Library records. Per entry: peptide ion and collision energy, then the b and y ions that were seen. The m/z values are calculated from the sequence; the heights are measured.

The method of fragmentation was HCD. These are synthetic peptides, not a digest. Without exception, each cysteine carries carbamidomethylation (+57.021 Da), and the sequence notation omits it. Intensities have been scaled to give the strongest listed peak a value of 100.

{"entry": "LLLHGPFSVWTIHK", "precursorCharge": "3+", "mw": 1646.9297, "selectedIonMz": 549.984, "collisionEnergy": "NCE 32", "productMz": [684.383,284.172,498.303,865.493,654.846,227.175,397.256,342.695,534.340,870.483,783.451,477.318,711.388,778.461,964.561,1171.626,147.113,392.229,586.317,1114.604,767.930,433.250,249.655,1017.552,435.745], "int": [100,55,48,34,29,24,19,17,17,17,16,15,14,14,14,12,9,9,7,7,6,5,2,2,1], "ion": ["y5","y2","y4","b8","y11^2","b2","y3","y5^2","b5","y7","y6","b4","y12^2","b7","b9","y10","y1","y6^2","y10^2","y9","y13^2","b8^2","y4^2","y8","y7^2"]}

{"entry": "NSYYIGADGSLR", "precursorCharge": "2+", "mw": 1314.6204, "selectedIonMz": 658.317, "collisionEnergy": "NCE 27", "productMz": [675.342,788.426,951.489,365.146,528.209,1114.553,202.082,432.257,618.321,547.283,641.293,557.780,175.119,394.717,476.248], "int": [100,60,52,50,22,17,15,11,9,8,4,3,2,2,1], "ion": ["y7","y8","y9","b3","b4","y10","b2","y4","y6","y5","b5","y10^2","y1","y8^2","y9^2"]}

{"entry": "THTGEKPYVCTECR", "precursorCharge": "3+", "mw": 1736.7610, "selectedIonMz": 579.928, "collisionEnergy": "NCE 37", "productMz": [239.114,1084.455,725.271,824.339,335.150,565.240,987.402,175.119,340.162,464.192,542.731,606.779,526.226,750.334,654.321,363.139,376.190,699.811,1212.550,397.183,457.722], "int": [100,100,72,47,31,26,26,11,10,10,9,9,7,7,5,3,2,2,2,1,1], "ion": ["b2","y8","y5","y6","y2","y4","y7","y1","b3","y3","y8^2","y9^2","b5","y12^2","b6","y5^2","b7^2","y11^2","y9","b4","b8^2"]}

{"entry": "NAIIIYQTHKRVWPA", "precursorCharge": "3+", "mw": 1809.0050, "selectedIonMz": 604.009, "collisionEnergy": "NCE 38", "productMz": [186.087,187.108,299.171,643.344,756.452,994.558,699.886,1285.680,893.510,628.357,1122.617,373.187,497.783,561.812,1398.764,447.259,812.970,412.255,525.340,527.788,848.488], "int": [100,99,69,46,45,36,35,30,28,23,23,14,8,8,8,7,7,3,1,1,1], "ion": ["b2","y2","b3","y10^2","y6","y8","y11^2","y10","y7","y5","y9","y3","y8^2","y9^2","y11","y7^2","y13^2","b4","b5","b9^2","y14^2"]}

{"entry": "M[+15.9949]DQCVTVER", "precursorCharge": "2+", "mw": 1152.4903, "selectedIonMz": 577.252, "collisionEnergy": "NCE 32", "productMz": [504.278,763.377,603.346,891.435,391.128,263.070,304.162,403.230,175.119,1006.462,551.159,446.221,650.227,751.275,503.735], "int": [100,85,54,40,30,28,25,25,24,23,9,4,3,2,1], "ion": ["y4","y6","y5","y7","b3","b2","y2","y3","y1","y8","b4","y7^2","b5","b6","y8^2"]}

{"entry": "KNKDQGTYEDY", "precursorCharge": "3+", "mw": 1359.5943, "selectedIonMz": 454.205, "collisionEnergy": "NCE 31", "productMz": [182.081,590.267,297.108,468.233,772.395,532.754,386.701,486.267,243.145,614.326,371.240,671.347,935.458], "int": [100,23,21,11,11,7,6,6,5,5,4,4,4], "ion": ["y1","b10^2","y2","b8^2","b7","b9^2","b7^2","b4","b2","b5","b3","b6","b8"]}

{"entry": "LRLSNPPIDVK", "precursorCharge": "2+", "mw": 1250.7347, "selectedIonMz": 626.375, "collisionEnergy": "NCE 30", "productMz": [1006.568,246.181,584.352,147.113,1105.636,668.398,891.541,341.206,361.208,503.788,389.732,681.404,446.274,553.322,571.345,982.557,470.309,869.473], "int": [100,54,36,26,15,14,12,9,9,6,4,4,3,3,3,3,1,1], "ion": ["b9","y2","b5","y1","b10","y6","b8","b6^2","y3","b9^2","b7^2","b6","b8^2","b10^2","y5","y9","b4","y8"]}

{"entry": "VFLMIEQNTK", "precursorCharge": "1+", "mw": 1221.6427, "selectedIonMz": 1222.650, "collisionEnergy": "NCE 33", "productMz": [360.228,619.305,247.144,491.269,490.262,732.389,362.203,863.429,604.353,733.395,976.513,248.160,147.113,861.454], "int": [100,48,39,38,36,30,25,22,18,13,13,6,5,4], "ion": ["b3","y5","b2","b4","y4","y6","y3","y7","b5","b6","y8","y2","y1","b7"]}

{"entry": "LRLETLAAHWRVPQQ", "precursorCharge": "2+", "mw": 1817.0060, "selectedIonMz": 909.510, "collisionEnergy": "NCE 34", "productMz": [674.386,372.188,836.476,147.076,512.319,1021.533,1306.702,270.192,1548.828,868.525,1092.570,950.495,627.357,813.437,471.256,596.335,1005.584,1435.744,723.920,1205.654,503.296,797.488,275.135,726.451], "int": [100,86,37,35,35,35,35,31,31,30,30,29,28,24,19,19,19,19,18,17,16,12,11,11], "ion": ["b11^2","y3","b14^2","y1","b4","y8","y11","b2","y13","b8","y9","y7","y5","y6","y4","b10^2","b9","y12","b12^2","y10","b9^2","b7","y2","b6"]}

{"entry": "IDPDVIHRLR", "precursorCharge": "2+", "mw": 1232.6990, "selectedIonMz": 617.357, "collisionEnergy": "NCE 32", "productMz": [503.301,397.261,175.119,581.363,560.815], "int": [100,15,4,2,1], "ion": ["y8^2","y6^2","y1","y4","y9^2"]}

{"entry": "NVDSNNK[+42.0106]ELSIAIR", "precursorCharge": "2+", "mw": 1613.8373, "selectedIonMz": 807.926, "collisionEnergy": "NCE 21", "productMz": [359.240,701.370,1401.733,559.356,801.483,214.119,1286.706,175.119,672.440,472.324,971.588,288.203,1085.631,1199.674,329.146,1056.496,814.369,1256.612,750.904,943.412,416.178,643.857,644.263,1440.733,530.221,1143.528,1327.649,600.341], "int": [100,87,74,72,57,53,40,38,38,30,29,27,27,23,22,22,18,17,15,15,14,14,11,11,8,8,8,4], "ion": ["y3","y12^2","y12","y5","y7","b2","y11","y1","y6","y4","y8","y2","y9","y10","b3","b9","b7","b11","y13^2","b8","b4","y11^2","b6","b13","b5","b10","b12","y10^2"]}

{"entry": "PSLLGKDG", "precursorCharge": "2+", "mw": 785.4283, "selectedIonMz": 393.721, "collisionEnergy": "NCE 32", "productMz": [376.183,185.092,489.267,689.383,319.161,298.176,602.351,191.066,356.205,411.260,468.282], "int": [100,72,64,58,52,31,28,19,8,5,2], "ion": ["y4","b2","y5","y7","y3","b3","y6","y2","b7^2","b4","b5"]}

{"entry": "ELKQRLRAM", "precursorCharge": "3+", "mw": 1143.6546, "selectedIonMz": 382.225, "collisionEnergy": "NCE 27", "productMz": [451.771,387.724,498.309,508.313,323.694,462.791,490.281,150.058], "int": [100,56,56,28,8,8,8,4], "ion": ["y7^2","y6^2","b8^2","y8^2","y5^2","b7^2","y4","y1"]}